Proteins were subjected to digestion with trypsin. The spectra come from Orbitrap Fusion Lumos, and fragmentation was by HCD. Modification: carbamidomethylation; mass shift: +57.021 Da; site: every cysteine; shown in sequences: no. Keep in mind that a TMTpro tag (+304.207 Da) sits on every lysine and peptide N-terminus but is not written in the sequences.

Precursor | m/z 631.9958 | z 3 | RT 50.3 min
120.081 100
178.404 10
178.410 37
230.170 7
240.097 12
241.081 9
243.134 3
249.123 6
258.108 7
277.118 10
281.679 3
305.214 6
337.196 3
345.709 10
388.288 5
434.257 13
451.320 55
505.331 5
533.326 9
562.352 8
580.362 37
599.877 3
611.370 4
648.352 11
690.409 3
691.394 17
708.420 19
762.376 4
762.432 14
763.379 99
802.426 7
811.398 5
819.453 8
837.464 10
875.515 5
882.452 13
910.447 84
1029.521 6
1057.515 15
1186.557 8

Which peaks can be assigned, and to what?
451.32: y1 +K, 580.36: y2 +E, 708.42: y3 +Q, 837.46: y4 +E, 434.26: b1 +E, 533.33: b2 +V, 648.35: b3 +D, 763.38: b4 +D, 910.45: b5 +F, 1057.52: b6 +F, 1186.56: b7 +E, 562.35: y2-H2O, 281.68: y2-H2O^2+, 690.41: y3-H2O, 691.39: y3-NH3, 345.71: y3-H2O^2+, 819.45: y4-H2O, 505.33: a2, 882.45: a5, 1029.52: a6, 240.10: internal-EQ-H2O, 249.12: internal-FE-CO, 258.11: internal-EQ, 277.12: internal-FE, 120.08: immonium F, 305.21: whole tag

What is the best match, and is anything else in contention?
* EVDDFFEQEK, probability 0.99

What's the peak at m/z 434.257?
That peak, m/z 434.257, is b1: the first residue (E), charge 1+.

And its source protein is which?
Sorting nexin-5 (SNX5, Q9Y5X3), residues 204 to 213.